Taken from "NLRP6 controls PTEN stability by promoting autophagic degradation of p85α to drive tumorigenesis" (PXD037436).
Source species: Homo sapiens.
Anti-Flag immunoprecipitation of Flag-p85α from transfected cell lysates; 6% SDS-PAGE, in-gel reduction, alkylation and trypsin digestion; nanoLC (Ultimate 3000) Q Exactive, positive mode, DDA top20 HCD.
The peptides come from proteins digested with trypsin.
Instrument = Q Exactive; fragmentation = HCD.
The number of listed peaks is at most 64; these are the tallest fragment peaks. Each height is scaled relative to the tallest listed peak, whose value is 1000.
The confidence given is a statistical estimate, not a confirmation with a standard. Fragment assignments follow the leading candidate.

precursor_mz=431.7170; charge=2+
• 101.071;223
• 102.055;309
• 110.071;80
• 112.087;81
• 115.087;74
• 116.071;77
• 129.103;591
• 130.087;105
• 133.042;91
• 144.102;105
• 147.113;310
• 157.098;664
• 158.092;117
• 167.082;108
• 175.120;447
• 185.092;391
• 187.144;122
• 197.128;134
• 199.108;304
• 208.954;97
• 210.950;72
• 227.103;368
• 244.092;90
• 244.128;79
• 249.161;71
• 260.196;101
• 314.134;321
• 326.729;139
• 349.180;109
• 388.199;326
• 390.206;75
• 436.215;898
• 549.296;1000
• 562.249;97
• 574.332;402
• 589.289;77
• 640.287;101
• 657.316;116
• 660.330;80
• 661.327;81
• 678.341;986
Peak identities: y1 +R (175.120), y3 +SS (349.180), y4 +S (436.215), y5 +L (549.296), y6 +E (678.341), y7^2 +P (388.199), b2 +SP (185.092), b3 +E (314.134), y1-NH3 (158.092), y6-H2O (660.330), b2-H2O (167.082), a2 (157.098), int(PE-CO) (199.108), int(PE) (227.103), immonium E (102.055), immonium R-NH3 (112.087)
Peptide matches:
1. SPELSSSR (prob. 0.99)
Modified residues: none | Calculated mass: 861.4192 Da | Protein match: RNA-binding protein 15 (RBM15, Q96T37) | Neutral mass: 861.419 Da